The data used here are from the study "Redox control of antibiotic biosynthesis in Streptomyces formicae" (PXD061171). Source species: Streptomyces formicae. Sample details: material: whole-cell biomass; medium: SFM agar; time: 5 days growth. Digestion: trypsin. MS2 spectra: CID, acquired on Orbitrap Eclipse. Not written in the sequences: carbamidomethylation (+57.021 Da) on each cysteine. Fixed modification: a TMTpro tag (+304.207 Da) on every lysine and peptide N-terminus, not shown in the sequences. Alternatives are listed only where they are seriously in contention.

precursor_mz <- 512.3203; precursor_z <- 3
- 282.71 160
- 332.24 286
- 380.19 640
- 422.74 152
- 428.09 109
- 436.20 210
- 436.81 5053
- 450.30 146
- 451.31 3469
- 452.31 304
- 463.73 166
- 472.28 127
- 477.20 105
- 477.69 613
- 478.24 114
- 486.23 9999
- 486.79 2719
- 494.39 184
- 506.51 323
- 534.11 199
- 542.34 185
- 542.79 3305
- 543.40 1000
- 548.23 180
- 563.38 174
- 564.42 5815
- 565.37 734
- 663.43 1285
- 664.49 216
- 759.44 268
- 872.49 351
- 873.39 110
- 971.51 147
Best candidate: ENPNLVIK [very likely]
PTMs: only the fixed ones | Formula: C57[13C]14H121N13[15N]4O19 | Error: +1.0 ppm | Bonds covered: 3 of 7 | Protein's organism: Streptomyces formicae
Assignments:
ion	m/z
y1 +K	451.31
y2 +I	564.42
y2 2+	282.71
y3 2+ +V	332.24
b5	872.49
b6 +V	971.51
y1 13C	452.31